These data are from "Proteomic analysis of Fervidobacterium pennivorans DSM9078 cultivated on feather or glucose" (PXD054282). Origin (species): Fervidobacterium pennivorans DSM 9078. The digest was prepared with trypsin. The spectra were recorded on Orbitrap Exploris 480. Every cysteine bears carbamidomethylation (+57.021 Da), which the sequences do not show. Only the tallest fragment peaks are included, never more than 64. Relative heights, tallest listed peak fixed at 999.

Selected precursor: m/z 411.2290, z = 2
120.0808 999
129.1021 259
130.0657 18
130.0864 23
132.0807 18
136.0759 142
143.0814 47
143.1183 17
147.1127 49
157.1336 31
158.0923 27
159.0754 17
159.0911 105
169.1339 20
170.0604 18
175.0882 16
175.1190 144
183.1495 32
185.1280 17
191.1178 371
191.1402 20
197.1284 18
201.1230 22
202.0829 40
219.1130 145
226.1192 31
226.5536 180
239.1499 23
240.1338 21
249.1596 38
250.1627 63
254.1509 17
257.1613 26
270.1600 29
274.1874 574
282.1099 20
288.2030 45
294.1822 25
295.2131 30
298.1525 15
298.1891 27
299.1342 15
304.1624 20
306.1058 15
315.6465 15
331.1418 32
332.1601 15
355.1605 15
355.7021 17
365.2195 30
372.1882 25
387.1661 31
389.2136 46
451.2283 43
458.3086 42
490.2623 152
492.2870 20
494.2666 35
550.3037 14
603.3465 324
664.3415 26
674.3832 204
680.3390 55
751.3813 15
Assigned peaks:
* 175.1190 = y1 +R
* 274.1874 = y2 +V
* 389.2136 = y3 +D
* 490.2623 = y4 +T
* 603.3465 = y5 +I
* 674.3832 = y6 +A
* 219.1130 = b2 +FA
* 158.0923 = y1-NH3
* 257.1613 = y2-NH3
* 372.1882 = y3-NH3
* 191.1178 = a2
* 157.1336 = internal AI-CO
* 185.1280 = internal AI
* 120.0808 = Imm-F
Leading candidate: FAITDVR
ID confidence: 99%
Other candidates: n/a
Molecular formula: C37H60N10O11 | Monoisotopic mass: 820.4443 Da | Mass error: -1.0 ppm | Backbone bonds with an ion: 6 of 6 | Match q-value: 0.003 | Protein's organism: Fervidobacterium pennivorans | Measured neutral mass: 820.443 Da | Cleavage: one end was not made by the enzyme | Order not fixed by the main ion series: none